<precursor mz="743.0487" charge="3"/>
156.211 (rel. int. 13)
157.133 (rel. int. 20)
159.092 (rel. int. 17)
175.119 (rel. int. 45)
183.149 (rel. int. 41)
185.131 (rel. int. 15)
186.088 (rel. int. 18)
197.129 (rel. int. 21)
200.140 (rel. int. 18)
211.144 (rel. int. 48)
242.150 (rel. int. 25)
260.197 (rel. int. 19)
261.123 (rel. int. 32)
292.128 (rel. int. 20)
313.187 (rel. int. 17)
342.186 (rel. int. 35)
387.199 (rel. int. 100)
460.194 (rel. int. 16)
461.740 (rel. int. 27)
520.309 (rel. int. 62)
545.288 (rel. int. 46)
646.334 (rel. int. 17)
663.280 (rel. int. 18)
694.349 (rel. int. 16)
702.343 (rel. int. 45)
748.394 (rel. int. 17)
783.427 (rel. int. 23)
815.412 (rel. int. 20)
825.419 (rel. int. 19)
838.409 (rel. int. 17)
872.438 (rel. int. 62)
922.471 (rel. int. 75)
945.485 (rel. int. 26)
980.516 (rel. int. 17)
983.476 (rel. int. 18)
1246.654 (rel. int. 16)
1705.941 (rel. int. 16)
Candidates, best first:
1) LQALVEEMAEQLGISIDPDR (very likely, 90%)
Modified residues: none; Molecular formula: C95H159N25O34S; Mass error: +1.8 ppm; Share of listed intensity explained: 29%; Bond coverage: 7 of 19; Precursor neutral mass: 2226.124 Da; Residues whose order the peaks leave open: L1-Q2, L4-E7, M8-L12, G13-I14, S15-D17, P18-D19
Peak annotations: 175.119 (y1); 387.199 (y3); 702.343 (y6); 872.438 (y8); 242.150 (b2); 313.187 (b3); 783.427 (b7)

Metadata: The biological source of the sample is Cupriavidus metallidurans CH34. The sample: medium: Tris-buffered mineral salt medium with sodium gluconate. Peptides were produced with trypsin as the protease. The fragmentation method was HCD, and the measurements were made on Orbitrap Exploris 480.